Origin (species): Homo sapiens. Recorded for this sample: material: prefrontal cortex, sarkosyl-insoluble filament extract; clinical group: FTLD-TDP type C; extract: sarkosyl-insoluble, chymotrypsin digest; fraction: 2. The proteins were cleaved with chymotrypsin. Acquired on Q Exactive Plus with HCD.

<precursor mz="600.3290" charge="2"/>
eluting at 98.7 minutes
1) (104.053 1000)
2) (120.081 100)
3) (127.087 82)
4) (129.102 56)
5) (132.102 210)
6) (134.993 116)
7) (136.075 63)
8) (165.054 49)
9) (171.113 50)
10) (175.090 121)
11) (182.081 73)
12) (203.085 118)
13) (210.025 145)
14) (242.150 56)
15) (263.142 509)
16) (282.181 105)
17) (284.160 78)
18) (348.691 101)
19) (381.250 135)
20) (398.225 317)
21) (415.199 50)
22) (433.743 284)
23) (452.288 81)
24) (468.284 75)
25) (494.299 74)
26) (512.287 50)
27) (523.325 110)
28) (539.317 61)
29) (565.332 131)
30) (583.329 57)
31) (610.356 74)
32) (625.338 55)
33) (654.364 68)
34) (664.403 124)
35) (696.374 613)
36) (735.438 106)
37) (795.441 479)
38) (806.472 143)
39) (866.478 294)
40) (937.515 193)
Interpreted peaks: y1 at 132.102; y2 at 263.142; b4 at 415.199; b6 at 625.338; b7 at 696.374; b8 at 795.441; b9 at 866.478; b10 at 937.515; internal AV at 171.113; internal AM-CO at 175.090; internal AM at 203.085; internal AVA at 242.150; internal PLA at 282.181; internal PVS at 284.160; internal PLAV at 381.250; internal PLAVA at 452.288; internal PVSPL at 494.299; internal PLAVAA at 523.325; internal PVSPLA at 565.332; immonium M at 104.053
Match: MPVSPLAVAAML, confident
PTMs: none; Elemental formula: C54H94N12O14S2; Monoisotopic mass: 1198.6454 Da; Error: -1.6 ppm; Share of listed intensity explained: 68%; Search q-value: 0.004; Protein: Acetyl-coenzyme A synthetase 2-like, mitochondrial (ACSS1, Q9NUB1); Position in protein: 172-183; Taxon: Homo sapiens; Observed mass: 1198.643 Da; Order not fixed by the main ion series: M1-S4, P5-L6